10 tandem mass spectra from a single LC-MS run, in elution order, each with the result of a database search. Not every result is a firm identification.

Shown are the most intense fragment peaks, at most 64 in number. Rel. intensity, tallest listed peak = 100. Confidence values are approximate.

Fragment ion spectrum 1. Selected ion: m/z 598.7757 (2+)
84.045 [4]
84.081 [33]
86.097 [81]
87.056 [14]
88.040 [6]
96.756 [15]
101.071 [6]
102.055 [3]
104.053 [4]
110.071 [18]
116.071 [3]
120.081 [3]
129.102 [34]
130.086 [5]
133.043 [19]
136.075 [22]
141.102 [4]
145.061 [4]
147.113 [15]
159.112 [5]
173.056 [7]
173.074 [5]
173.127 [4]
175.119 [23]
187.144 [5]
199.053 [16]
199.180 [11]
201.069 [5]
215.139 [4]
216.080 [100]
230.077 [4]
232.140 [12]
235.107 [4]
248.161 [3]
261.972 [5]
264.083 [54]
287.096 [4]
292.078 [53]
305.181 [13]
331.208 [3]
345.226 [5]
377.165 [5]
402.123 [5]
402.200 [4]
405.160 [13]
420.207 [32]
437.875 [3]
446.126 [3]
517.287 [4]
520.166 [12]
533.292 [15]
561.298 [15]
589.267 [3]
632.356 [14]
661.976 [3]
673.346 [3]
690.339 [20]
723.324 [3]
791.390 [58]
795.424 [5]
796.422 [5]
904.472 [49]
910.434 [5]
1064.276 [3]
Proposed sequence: DGNDYVIN(+0.98)GTK - 0.99
Molecular formula: C50H77N13O21 | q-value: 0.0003 | Protein: Short/branched chain specific acyl-CoA dehydrogenase, mitochondrial (TRIADDRAFT_19851, B3RK82) | Measured neutral mass: 1195.537 Da
Assigned peaks:
84.045 [4] none
84.081 [33] immonium K-NH3
86.097 [81] immonium L/I
87.056 [14] immonium N
88.040 [6] a1
96.756 [15] none
101.071 [6] none
102.055 [3] none
104.053 [4] none
110.071 [18] none
116.071 [3] none
120.081 [3] none
129.102 [34] y1-H2O
130.086 [5] y1-NH3
133.043 [19] none
136.075 [22] immonium Y
141.102 [4] none
145.061 [4] a2
147.113 [15] y1
159.112 [5] none
173.056 [7] b2
173.074 [5] none
173.127 [4] none
175.119 [23] none
187.144 [5] none
199.053 [16] none
199.180 [11] none
201.069 [5] none
215.139 [4] none
216.080 [100] none
230.077 [4] none
232.140 [12] none
235.107 [4] none
248.161 [3] y2
261.972 [5] none
264.083 [54] none
287.096 [4] b3
292.078 [53] none
305.181 [13] y3
331.208 [3] none
345.226 [5] none
377.165 [5] none
402.123 [5] b4
402.200 [4] y4-H2O
405.160 [13] none
420.207 [32] y4
437.875 [3] none
446.126 [3] none
517.287 [4] none
520.166 [12] none
533.292 [15] y5
561.298 [15] none
589.267 [3] none
632.356 [14] y6
661.976 [3] none
673.346 [3] none
690.339 [20] none
723.324 [3] none
791.390 [58] none
795.424 [5] y7
796.422 [5] y7+i
904.472 [49] none
910.434 [5] y8
1064.276 [3] none

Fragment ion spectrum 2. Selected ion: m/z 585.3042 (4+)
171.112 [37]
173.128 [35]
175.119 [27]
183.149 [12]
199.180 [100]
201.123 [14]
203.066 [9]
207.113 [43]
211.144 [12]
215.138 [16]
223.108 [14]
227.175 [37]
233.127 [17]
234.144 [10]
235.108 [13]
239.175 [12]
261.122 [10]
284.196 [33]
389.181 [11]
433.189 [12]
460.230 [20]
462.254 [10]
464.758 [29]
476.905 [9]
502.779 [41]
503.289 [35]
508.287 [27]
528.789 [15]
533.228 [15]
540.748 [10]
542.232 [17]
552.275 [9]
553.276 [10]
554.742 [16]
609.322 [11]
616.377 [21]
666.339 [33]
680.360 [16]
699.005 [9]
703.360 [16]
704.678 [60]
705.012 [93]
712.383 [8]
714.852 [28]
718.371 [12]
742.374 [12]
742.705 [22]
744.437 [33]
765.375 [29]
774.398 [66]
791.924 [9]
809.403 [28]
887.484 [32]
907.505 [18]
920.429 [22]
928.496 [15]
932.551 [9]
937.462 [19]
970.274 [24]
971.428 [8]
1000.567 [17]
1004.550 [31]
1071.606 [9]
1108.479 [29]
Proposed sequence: IIN(+0.98)GQNDVRGEHPYQISLQR - 0.65 or IINGQN(+0.98)DVRGEHPYQISLQR - 0.20 or IINGQNDVRGEHPYQISLQR at M+1 - 0.05
Protein: Peptidase S1 domain-containing protein (TRIADDRAFT_63971, B3RWR7) | Measured neutral mass: 2337.188 Da
Assigned peaks for the leading candidate:
171.112 [37] none
173.128 [35] none
175.119 [27] y1
183.149 [12] none
199.180 [100] a2
201.123 [14] none
203.066 [9] none
207.113 [43] none
211.144 [12] none
215.138 [16] none
223.108 [14] none
227.175 [37] b2
233.127 [17] none
234.144 [10] none
235.108 [13] none
239.175 [12] none
261.122 [10] none
284.196 [33] none
389.181 [11] PYQ internal
433.189 [12] none
460.230 [20] none
462.254 [10] none
464.758 [29] none
476.905 [9] none
502.779 [41] y8²⁺
503.289 [35] y4
508.287 [27] none
528.789 [15] none
533.228 [15] none
540.748 [10] none
542.232 [17] none
552.275 [9] none
553.276 [10] none
554.742 [16] none
609.322 [11] none
616.377 [21] y5
666.339 [33] y17³⁺
680.360 [16] none
699.005 [9] none
703.360 [16] none
704.678 [60] y18³⁺
705.012 [93] y18³⁺+i
712.383 [8] none
714.852 [28] none
718.371 [12] none
742.374 [12] y19³⁺
742.705 [22] y19³⁺+i
744.437 [33] y6
765.375 [29] none
774.398 [66] none
791.924 [9] y13²⁺
809.403 [28] none
887.484 [32] none
907.505 [18] y7
920.429 [22] none
928.496 [15] none
932.551 [9] none
937.462 [19] none
970.274 [24] none
971.428 [8] none
1000.567 [17] none
1004.550 [31] y8
1071.606 [9] none
1108.479 [29] none

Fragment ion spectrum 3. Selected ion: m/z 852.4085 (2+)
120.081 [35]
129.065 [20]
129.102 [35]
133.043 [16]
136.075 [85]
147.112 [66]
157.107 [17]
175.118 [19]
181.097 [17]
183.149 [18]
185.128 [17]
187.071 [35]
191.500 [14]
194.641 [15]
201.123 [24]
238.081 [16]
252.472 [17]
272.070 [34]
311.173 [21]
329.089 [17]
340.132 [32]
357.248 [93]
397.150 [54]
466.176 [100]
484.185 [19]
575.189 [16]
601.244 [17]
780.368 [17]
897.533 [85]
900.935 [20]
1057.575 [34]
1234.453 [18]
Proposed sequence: C(+39.99)PVGSYC(+57.02)PAGTTLPIK - 0.40 or none of these - 0.60
Measured neutral mass: 1702.802 Da
Assigned peaks:
120.081 [35] none
129.065 [20] AG internal
129.102 [35] y1-H2O
133.043 [16] immonium C(cam)
136.075 [85] immonium Y
147.112 [66] y1
157.107 [17] none
175.118 [19] none
181.097 [17] none
183.149 [18] none
185.128 [17] none
187.071 [35] none
191.500 [14] none
194.641 [15] none
201.123 [24] none
238.081 [16] none
252.472 [17] none
272.070 [34] none
311.173 [21] none
329.089 [17] none
340.132 [32] b3
357.248 [93] y3
397.150 [54] b4
466.176 [100] b5-H2O
484.185 [19] b5
575.189 [16] none
601.244 [17] none
780.368 [17] none
897.533 [85] y9
900.935 [20] none
1057.575 [34] y10
1234.453 [18] none

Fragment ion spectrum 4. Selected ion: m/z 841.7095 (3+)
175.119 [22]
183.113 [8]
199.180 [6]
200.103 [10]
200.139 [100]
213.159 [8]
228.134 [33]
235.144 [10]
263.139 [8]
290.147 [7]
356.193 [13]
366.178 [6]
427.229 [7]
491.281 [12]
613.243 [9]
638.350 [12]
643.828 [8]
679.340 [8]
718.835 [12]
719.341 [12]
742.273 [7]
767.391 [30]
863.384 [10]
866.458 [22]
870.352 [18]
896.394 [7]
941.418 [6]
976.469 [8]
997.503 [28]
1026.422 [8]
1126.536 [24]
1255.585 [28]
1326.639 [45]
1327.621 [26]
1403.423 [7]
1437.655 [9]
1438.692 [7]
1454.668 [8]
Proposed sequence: EHVEAIDSIWNDSGVQEC(+57.02)YDR at M+1 - 0.85 or none of these - 0.15
Molecular formula: C106H156N30O40S | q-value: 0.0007 | Protein: Guanine nucleotide-binding protein subunit alpha (TRIADDRAFT_64258, B3S7R3) | Measured neutral mass: 2522.107 Da (M+1 peak)
Assigned peaks:
175.119 [22] y1
183.113 [8] none
199.180 [6] none
200.103 [10] none
200.139 [100] none
213.159 [8] none
228.134 [33] none
235.144 [10] none
263.139 [8] none
290.147 [7] y2
356.193 [13] none
366.178 [6] b3
427.229 [7] none
491.281 [12] none
613.243 [9] y4
638.350 [12] none
643.828 [8] none
679.340 [8] b6
718.835 [12] none
719.341 [12] none
742.273 [7] y5
767.391 [30] none
863.384 [10] b8-H2O
866.458 [22] none
870.352 [18] y6
896.394 [7] none
941.418 [6] none
976.469 [8] b9-H2O
997.503 [28] none
1026.422 [8] y8
1126.536 [24] none
1255.585 [28] none
1326.639 [45] none
1327.621 [26] none
1403.423 [7] none
1437.655 [9] none
1438.692 [7] none
1454.668 [8] none

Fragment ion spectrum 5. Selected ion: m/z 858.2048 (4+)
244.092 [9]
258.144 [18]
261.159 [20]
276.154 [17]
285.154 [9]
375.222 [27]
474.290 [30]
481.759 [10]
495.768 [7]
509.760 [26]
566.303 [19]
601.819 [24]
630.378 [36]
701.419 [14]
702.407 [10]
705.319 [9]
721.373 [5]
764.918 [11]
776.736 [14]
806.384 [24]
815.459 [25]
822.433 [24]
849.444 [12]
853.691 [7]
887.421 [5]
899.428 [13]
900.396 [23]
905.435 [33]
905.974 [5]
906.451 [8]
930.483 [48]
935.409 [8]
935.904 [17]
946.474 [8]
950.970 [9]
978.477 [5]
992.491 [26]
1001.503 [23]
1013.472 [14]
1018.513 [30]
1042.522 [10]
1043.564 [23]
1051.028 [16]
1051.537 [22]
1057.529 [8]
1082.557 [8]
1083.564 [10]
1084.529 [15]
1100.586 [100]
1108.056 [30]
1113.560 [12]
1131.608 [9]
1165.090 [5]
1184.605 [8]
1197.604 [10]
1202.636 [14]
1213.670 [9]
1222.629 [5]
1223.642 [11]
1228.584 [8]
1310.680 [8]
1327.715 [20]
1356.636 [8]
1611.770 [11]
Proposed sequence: AQDKFDTVLLAIGRDPC(+57.02)TVNIGLDNAGVVVEK at M+2 - 0.99
Molecular formula: C149H247N41O49S | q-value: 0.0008 | Protein: thioredoxin-disulfide reductase (NADPH) (TRIADDRAFT_19325, B3RJ06) | Measured neutral mass: 3428.790 Da (M+2 peak)
Assigned peaks:
244.092 [9] QD internal
258.144 [18] y2-H2O
261.159 [20] none
276.154 [17] y2
285.154 [9] NIG internal
375.222 [27] y3
474.290 [30] y4
481.759 [10] none
495.768 [7] none
509.760 [26] b9²⁺
566.303 [19] b10²⁺
601.819 [24] b11²⁺
630.378 [36] y6
701.419 [14] y7
702.407 [10] none
705.319 [9] b6
721.373 [5] none
764.918 [11] b14²⁺
776.736 [14] b21³⁺
806.384 [24] none
815.459 [25] y8
822.433 [24] b15²⁺
849.444 [12] none
853.691 [7] none
887.421 [5] b8-H2O
899.428 [13] none
900.396 [23] none
905.435 [33] b8
905.974 [5] none
906.451 [8] none
930.483 [48] y9
935.409 [8] none
935.904 [17] none
946.474 [8] none
950.970 [9] b17²⁺
978.477 [5] none
992.491 [26] b18-H2O²⁺
1001.503 [23] b18²⁺
1013.472 [14] none
1018.513 [30] b9
1042.522 [10] b19-NH3²⁺
1043.564 [23] y10
1051.028 [16] b19²⁺
1051.537 [22] b30³⁺
1057.529 [8] none
1082.557 [8] none
1083.564 [10] y11-NH3
1084.529 [15] none
1100.586 [100] y11
1108.056 [30] b20²⁺
1113.560 [12] y21²⁺
1131.608 [9] b10
1165.090 [5] none
1184.605 [8] b22-NH3²⁺
1197.604 [10] none
1202.636 [14] b11
1213.670 [9] y12
1222.629 [5] none
1223.642 [11] none
1228.584 [8] none
1310.680 [8] y13-NH3
1327.715 [20] y13
1356.636 [8] none
1611.770 [11] none

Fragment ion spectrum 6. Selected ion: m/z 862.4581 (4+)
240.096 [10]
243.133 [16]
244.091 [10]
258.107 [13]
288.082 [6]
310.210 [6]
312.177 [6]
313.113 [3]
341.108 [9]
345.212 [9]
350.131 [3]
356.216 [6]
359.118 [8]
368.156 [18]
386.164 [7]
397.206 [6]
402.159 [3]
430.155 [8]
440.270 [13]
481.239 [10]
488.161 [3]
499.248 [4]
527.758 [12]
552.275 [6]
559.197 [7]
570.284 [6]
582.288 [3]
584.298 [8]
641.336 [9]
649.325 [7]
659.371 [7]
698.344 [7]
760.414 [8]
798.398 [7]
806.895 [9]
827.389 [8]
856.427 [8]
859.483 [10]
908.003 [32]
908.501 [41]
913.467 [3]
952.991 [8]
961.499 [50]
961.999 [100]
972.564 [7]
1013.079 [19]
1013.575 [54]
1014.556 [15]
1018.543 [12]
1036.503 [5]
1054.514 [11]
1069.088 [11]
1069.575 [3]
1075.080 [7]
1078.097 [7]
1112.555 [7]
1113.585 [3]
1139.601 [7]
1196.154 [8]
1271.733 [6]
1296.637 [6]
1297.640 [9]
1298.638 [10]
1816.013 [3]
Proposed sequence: EQQIAQEQVLELLPLVSEVNAVSEELDKHR at M+3 - 0.99
Molecular formula: C149H247N41O52 | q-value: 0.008 | Protein: Kinesin-like protein (TRIADDRAFT_30614, B3S7H1) | Measured neutral mass: 3445.803 Da (M+3 peak)
Assigned peaks:
240.096 [10] b2-H2O
243.133 [16] none
244.091 [10] none
258.107 [13] b2
288.082 [6] none
310.210 [6] PLV internal
312.177 [6] y2
313.113 [3] none
341.108 [9] none
345.212 [9] none
350.131 [3] none
356.216 [6] LEL internal
359.118 [8] none
368.156 [18] b3-H2O
386.164 [7] b3
397.206 [6] none
402.159 [3] none
430.155 [8] none
440.270 [13] y3
481.239 [10] b4-H2O
488.161 [3] none
499.248 [4] b4
527.758 [12] none
552.275 [6] b5-H2O
559.197 [7] none
570.284 [6] b5
582.288 [3] none
584.298 [8] none
641.336 [9] y17³⁺
649.325 [7] y11²⁺
659.371 [7] none
698.344 [7] b6
760.414 [8] none
798.398 [7] none
806.895 [9] y14²⁺
827.389 [8] b7
856.427 [8] y15²⁺
859.483 [10] none
908.003 [32] none
908.501 [41] none
913.467 [3] none
952.991 [8] y17-NH3²⁺
961.499 [50] y17²⁺
961.999 [100] y17²⁺+i
972.564 [7] none
1013.079 [19] none
1013.575 [54] none
1014.556 [15] none
1018.543 [12] none
1036.503 [5] b9-H2O
1054.514 [11] b9
1069.088 [11] none
1069.575 [3] none
1075.080 [7] none
1078.097 [7] none
1112.555 [7] y9
1113.585 [3] none
1139.601 [7] none
1196.154 [8] none
1271.733 [6] none
1296.637 [6] b11
1297.640 [9] y11
1298.638 [10] y11+i
1816.013 [3] none

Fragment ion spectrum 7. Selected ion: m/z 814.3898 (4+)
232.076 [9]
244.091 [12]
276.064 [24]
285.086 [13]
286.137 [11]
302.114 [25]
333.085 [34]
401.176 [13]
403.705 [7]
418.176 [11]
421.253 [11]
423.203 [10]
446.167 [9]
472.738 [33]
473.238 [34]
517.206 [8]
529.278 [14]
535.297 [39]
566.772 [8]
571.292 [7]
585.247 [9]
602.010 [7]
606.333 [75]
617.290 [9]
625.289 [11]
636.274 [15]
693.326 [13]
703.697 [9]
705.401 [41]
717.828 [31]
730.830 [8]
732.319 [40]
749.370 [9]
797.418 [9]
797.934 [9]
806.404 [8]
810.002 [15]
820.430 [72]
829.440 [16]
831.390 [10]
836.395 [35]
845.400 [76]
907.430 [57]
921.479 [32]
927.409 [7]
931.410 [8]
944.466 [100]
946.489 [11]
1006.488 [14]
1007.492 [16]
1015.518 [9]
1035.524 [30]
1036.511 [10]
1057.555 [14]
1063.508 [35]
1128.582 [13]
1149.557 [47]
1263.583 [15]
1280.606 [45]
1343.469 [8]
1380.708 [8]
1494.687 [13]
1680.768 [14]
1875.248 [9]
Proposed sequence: DPKDEFIVLAC(+57.02)DGIWDVMNNTDVANFVR at M+1 - 0.99
Molecular formula: C143H217N37O46S2 | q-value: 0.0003 | Protein: PPM-type phosphatase domain-containing protein (TRIADDRAFT_52773, B3RKA5) | Measured neutral mass: 3253.530 Da (M+1 peak)
Assigned peaks:
232.076 [9] AC(+57.02) internal
244.091 [12] none
276.064 [24] C(+57.02)D internal
285.086 [13] none
286.137 [11] DGI internal
302.114 [25] WD internal
333.085 [34] C(+57.02)DG internal
401.176 [13] none
403.705 [7] none
418.176 [11] none
421.253 [11] y3
423.203 [10] b7²⁺
446.167 [9] C(+57.02)DGI internal
472.738 [33] b8²⁺
473.238 [34] b8²⁺+i
517.206 [8] none
529.278 [14] b9²⁺
535.297 [39] y4
566.772 [8] y10-NH3²⁺
571.292 [7] none
585.247 [9] b5
602.010 [7] none
606.333 [75] y5
617.290 [9] PKDEF internal
625.289 [11] none
636.274 [15] none
693.326 [13] b12-H2O²⁺
703.697 [9] none
705.401 [41] y6
717.828 [31] none
730.830 [8] b13²⁺
732.319 [40] b6
749.370 [9] none
797.418 [9] none
797.934 [9] none
806.404 [8] none
810.002 [15] none
820.430 [72] y7
829.440 [16] none
831.390 [10] none
836.395 [35] none
845.400 [76] b7
907.430 [57] none
921.479 [32] y8
927.409 [7] none
931.410 [8] none
944.466 [100] b8
946.489 [11] none
1006.488 [14] none
1007.492 [16] none
1015.518 [9] none
1035.524 [30] y9
1036.511 [10] none
1057.555 [14] b9
1063.508 [35] none
1128.582 [13] b10
1149.557 [47] y10
1263.583 [15] y11-NH3
1280.606 [45] y11
1343.469 [8] none
1380.708 [8] none
1494.687 [13] y13
1680.768 [14] y14
1875.248 [9] none

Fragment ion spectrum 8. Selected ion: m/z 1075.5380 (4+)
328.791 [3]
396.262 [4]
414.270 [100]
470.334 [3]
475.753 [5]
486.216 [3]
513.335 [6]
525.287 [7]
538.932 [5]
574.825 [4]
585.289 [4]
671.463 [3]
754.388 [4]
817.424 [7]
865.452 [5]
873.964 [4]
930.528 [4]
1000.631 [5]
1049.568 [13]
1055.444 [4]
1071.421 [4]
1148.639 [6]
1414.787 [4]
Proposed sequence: SAIRDPNPVVVLENEILYGSSFEMTEEAMSTDFLVPIGK at M+1 - 0.60 or none of these - 0.40
Measured neutral mass: 4298.123 Da (M+1 peak)
Assigned peaks:
328.791 [3] none
396.262 [4] none
414.270 [100] y4
470.334 [3] none
475.753 [5] b9²⁺
486.216 [3] LENE internal
513.335 [6] y5
525.287 [7] b10²⁺
538.932 [5] none
574.825 [4] b11²⁺
585.289 [4] none
671.463 [3] none
754.388 [4] b7
817.424 [7] b15²⁺
865.452 [5] b16-NH3²⁺
873.964 [4] b16²⁺
930.528 [4] none
1000.631 [5] none
1049.568 [13] b10
1055.444 [4] none
1071.421 [4] none
1148.639 [6] b11
1414.787 [4] none

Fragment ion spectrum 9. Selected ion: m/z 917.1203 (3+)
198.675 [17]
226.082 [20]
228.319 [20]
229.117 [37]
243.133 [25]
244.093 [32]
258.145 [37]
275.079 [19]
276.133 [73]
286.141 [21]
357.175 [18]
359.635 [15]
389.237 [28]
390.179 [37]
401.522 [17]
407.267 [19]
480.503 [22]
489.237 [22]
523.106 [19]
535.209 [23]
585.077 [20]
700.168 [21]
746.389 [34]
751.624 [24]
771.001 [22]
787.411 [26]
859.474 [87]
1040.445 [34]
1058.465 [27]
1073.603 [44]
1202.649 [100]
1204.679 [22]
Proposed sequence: IDGAEDQETVFQNVETILEEVLEK at M+1 - 0.90
Molecular formula: C119H190N28O46 | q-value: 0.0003 | Protein: Calponin-homology (CH) domain-containing protein (TRIADDRAFT_58131, B3S0Y6) | Measured neutral mass: 2748.339 Da (M+1 peak)
Assigned peaks:
198.675 [17] none
226.082 [20] none
228.319 [20] none
229.117 [37] b2
243.133 [25] LE internal
244.093 [32] DQ internal
258.145 [37] a3
275.079 [19] none
276.133 [73] FQ internal
286.141 [21] b3
357.175 [18] b4
359.635 [15] none
389.237 [28] y3
390.179 [37] FQN internal
401.522 [17] none
407.267 [19] none
480.503 [22] none
489.237 [22] none
523.106 [19] none
535.209 [23] none
585.077 [20] none
700.168 [21] none
746.389 [34] y6
751.624 [24] none
771.001 [22] none
787.411 [26] none
859.474 [87] y7
1040.445 [34] b10-H2O
1058.465 [27] b10
1073.603 [44] y9
1202.649 [100] y10
1204.679 [22] none

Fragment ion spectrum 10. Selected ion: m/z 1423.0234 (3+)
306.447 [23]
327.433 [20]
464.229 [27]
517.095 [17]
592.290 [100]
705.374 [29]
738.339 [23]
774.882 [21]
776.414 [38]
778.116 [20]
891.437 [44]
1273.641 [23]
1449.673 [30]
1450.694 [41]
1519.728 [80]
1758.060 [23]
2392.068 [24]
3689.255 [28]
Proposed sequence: LGDNDATLFDQLFPQLVTELTEDGLANDQTVDAIQWMK at M+2 - 0.40 or LGDNDATLFDQLFPQLVTELTEDGLAN(+0.98)DQTVDAIQWMK at M+1 - 0.10 or none of these - 0.50
Deamidation and a 13C precursor both add about 1 Da.
Measured neutral mass: 4266.048 Da (M+2 peak)
Assigned peaks for the leading candidate:
306.447 [23] none
327.433 [20] none
464.229 [27] y3
517.095 [17] none
592.290 [100] y4
705.374 [29] y5
738.339 [23] none
774.882 [21] none
776.414 [38] y6
778.116 [20] none
891.437 [44] y7
1273.641 [23] none
1449.673 [30] none
1450.694 [41] b13
1519.728 [80] y13
1758.060 [23] none
2392.068 [24] none
3689.255 [28] none

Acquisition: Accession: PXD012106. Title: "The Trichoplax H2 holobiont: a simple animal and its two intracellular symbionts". This sample is of Trichoplax sp. H2 origin. The sample: material: whole animals. The protease here was trypsin. Spectra from Q Exactive, fragmentation method HCD.